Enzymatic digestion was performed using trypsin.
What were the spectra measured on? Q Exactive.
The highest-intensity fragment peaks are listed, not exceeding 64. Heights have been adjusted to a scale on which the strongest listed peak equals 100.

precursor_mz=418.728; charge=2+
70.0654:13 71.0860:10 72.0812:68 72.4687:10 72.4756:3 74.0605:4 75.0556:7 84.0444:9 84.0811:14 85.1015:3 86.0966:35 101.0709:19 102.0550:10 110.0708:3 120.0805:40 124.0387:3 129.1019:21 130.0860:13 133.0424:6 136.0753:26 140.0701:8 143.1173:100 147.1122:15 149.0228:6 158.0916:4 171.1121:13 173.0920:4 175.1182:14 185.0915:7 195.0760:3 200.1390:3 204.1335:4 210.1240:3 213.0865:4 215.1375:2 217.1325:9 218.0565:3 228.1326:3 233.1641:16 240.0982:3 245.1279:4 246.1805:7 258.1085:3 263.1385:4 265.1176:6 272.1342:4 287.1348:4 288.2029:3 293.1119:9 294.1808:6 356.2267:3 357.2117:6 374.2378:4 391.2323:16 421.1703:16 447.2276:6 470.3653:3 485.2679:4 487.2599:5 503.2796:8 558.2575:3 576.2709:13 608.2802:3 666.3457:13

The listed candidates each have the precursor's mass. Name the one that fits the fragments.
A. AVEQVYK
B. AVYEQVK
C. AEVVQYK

B = AVYEQVK. Matched fragment ions of the b and y series: 3 for A, 6 for B and 1 for C.

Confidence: 98%
Peak annotations:
- 72.0812: Imm-V
- 84.0444: Imm-E-H2O
- 84.0811: Imm-K-NH3
- 101.0709: Imm-Q
- 102.0550: Imm-E
- 129.1019: y1-H2O
- 130.0860: y1-NH3
- 136.0753: Imm-Y
- 143.1173: a2
- 147.1122: y1
- 171.1121: b2
- 200.1390: int. QV-CO
- 228.1326: int. QV
- 240.0982: int. EQ-H2O
- 246.1805: y2
- 258.1085: int. EQ
- 263.1385: int. VY
- 265.1176: int. YE-CO
- 293.1119: int. YE
- 356.2267: y3-H2O
- 357.2117: y3-NH3
- 374.2378: y3
- 421.1703: int. YEQ
- 485.2679: y4-H2O
- 503.2796: y4
- 666.3457: y5